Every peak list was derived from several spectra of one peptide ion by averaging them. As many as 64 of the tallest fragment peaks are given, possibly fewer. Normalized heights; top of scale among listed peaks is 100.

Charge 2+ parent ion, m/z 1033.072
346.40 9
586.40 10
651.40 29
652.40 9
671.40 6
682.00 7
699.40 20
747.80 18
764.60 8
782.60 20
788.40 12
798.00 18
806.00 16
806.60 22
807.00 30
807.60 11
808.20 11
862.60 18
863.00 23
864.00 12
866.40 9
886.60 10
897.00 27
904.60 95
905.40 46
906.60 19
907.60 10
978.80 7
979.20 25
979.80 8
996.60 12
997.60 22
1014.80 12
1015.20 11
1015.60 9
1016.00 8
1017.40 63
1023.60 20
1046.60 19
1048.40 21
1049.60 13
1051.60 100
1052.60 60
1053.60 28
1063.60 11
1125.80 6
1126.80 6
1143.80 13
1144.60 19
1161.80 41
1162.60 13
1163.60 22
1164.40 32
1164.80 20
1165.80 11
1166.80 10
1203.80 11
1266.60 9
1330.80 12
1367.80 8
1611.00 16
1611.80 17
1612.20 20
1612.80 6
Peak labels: y9 at 1051.60, y8 at 904.60, y9 13C at 1052.60, y8 13C at 905.40, b10 at 1161.80, y10 at 1164.40, y5 at 651.40, b6 at 699.40, b7-18 at 782.60, y15(2+) at 862.60, y14 13C at 1611.80, y14(2+) at 806.00, y14 at 1611.00, b10-18 at 1143.80, b9 at 1014.80, b9-18 at 996.60, y8-18 at 886.60, y5 13C at 652.40, a6 at 671.40
Proposed peptide: ELVLPFTTLFPGVEYIAR
How sure: probable, 90%
Other contenders: none close
Mods: none | Formula: C100H153N21O26 | Source protein: Dipeptidyl peptidase 9 (dpp9, A0A2R8QP51) | Position in protein: 360-377 | Order taken from the database: E1-V3, P5-F6, P11-V13, E14-R18

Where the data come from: This one is from Danio rerio. Peptides were fragmented with CID. Fragment m/z values are accurate only to about 0.5.